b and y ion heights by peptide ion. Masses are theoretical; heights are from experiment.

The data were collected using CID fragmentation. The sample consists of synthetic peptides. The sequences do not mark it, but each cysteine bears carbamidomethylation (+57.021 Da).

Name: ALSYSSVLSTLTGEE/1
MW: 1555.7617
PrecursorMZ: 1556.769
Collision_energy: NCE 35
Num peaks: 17
609.288 1 b6+
649.304 4 y6+
708.356 9 b7+
736.336 9 y7+
821.440 27 b8+
849.420 60 y8+
908.472 11 b9+
948.488 10 y9+
1009.520 12 b10+
1035.520 7 y10+
1122.552 32 y11+
1223.652 56 b12+
1280.673 19 b13+
1285.616 12 y12+
1372.648 16 y13+
1409.716 100 b14+
1485.732 2 y14+

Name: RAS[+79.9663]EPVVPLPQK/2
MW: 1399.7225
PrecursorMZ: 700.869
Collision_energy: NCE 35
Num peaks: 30
228.146 7 b2+
275.171 3 y2+
341.218 2 y6++
360.657 3 b6++
372.224 93 y3+
395.144 2 b3+
410.192 1 b7++
439.279 2 y8++
458.718 2 b8++
485.308 3 y4+
503.800 3 y9++
515.260 3 b9++
524.186 18 b4+
563.786 4 b10++
582.361 100 y5+
587.299 2 y10++
621.239 1 b5+
622.818 7 y11++
681.429 17 y6+
720.308 10 b6+
780.498 2 y7+
819.376 81 b7+
877.551 38 y8+
916.429 3 b8+
1006.593 16 y9+
1029.513 58 b9+
1126.566 3 b10+
1173.592 11 y10+
1244.629 1 y11+
1254.624 4 b11+

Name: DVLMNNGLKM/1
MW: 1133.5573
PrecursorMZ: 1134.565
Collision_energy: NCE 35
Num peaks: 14
328.187 2 b3+
391.237 2 y3+
448.259 10 y4+
459.227 5 b4+
562.302 27 y5+
573.270 9 b5+
676.345 48 y6+
687.313 11 b6+
744.334 40 b7+
807.385 67 y7+
857.419 37 b8+
920.469 60 y8+
985.514 21 b9+
1019.538 100 y9+

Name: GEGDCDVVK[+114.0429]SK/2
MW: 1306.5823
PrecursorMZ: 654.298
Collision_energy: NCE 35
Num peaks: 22
234.145 13 y2+
244.093 1 b3+
359.120 10 b4+
475.242 14 y7++
476.283 58 y3+
519.150 6 b5+
532.756 24 y8++
537.730 2 b9++
561.266 100 y9++
575.351 58 y4+
581.246 2 b10++
625.788 7 y10++
634.177 4 b6+
674.420 20 y5+
733.246 12 b7+
789.446 36 y6+
832.314 8 b8+
949.477 18 y7+
1064.504 5 y8+
1074.452 17 b9+
1121.526 6 y9+
1161.484 5 b10+

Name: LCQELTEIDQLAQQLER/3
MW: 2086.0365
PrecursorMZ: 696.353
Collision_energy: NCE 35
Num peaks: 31
274.122 4 b2+
304.162 47 y2+
337.185 6 y5++
372.704 4 y6++
402.181 4 b3+
417.246 32 y3+
429.246 8 y7++
493.275 6 y8++
531.223 12 b4+
545.304 43 y4+
550.788 11 y9++
607.330 11 y10++
644.307 46 b5+
671.852 10 y11++
673.363 100 y5+
722.376 8 y12++
744.400 98 y6+
745.355 61 b6+
778.918 2 y13++
843.439 4 y14++
857.484 24 y7+
874.398 34 b7+
907.468 12 y15++
985.543 7 y8+
987.482 39 b8+
1100.569 7 y9+
1102.509 9 b9+
1213.654 2 y10+
1230.567 28 b10+
1343.651 7 b11+
1414.688 8 b12+

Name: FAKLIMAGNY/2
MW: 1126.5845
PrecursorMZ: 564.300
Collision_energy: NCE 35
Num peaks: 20
182.081 4 y1+
219.113 3 b2+
296.124 5 y2+
347.208 4 b3+
353.146 10 y3+
416.741 6 b8++
424.183 23 y4+
460.292 11 b4+
473.763 17 b9++
490.765 2 y9++
555.223 100 y5+
573.376 36 b5+
668.307 6 y6+
704.416 31 b6+
775.453 22 b7+
781.391 7 y7+
832.475 8 b8+
909.486 9 y8+
946.518 14 b9+
980.523 1 y9+

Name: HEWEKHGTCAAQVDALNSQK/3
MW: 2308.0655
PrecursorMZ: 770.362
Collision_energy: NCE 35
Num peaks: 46
267.109 21 b2+
355.666 2 b5++
362.203 7 y3+
424.196 2 b6++
452.707 3 b7++
453.188 7 b3+
476.246 13 y4+
501.764 2 y9++
503.230 7 b8++
537.283 2 y10++
582.231 16 b4+
583.246 12 b9++
589.330 12 y5+
618.764 27 b10++
652.817 3 y12++
654.283 48 b11++
660.367 34 y6+
703.341 2 y13++
710.326 23 b5+
718.312 62 b12++
731.851 6 y14++
775.394 7 y7+
800.381 32 y15++
825.360 29 b14++
847.385 2 b6+
860.878 21 b15++
864.428 21 y16++
874.463 39 y8+
904.406 5 b7+
917.420 19 b16++
928.950 15 y17++
974.442 11 b17++
1002.521 28 y9+
1005.454 6 b8+
1017.958 2 b18++
1021.989 100 y18++
1073.559 31 y10+
1081.987 6 b19++
1086.511 27 y19++
1144.596 6 y11+
1236.521 1 b10+
1304.626 3 y12+
1307.559 3 b11+
1405.674 2 y13+
1462.695 4 y14+
1599.754 2 y15+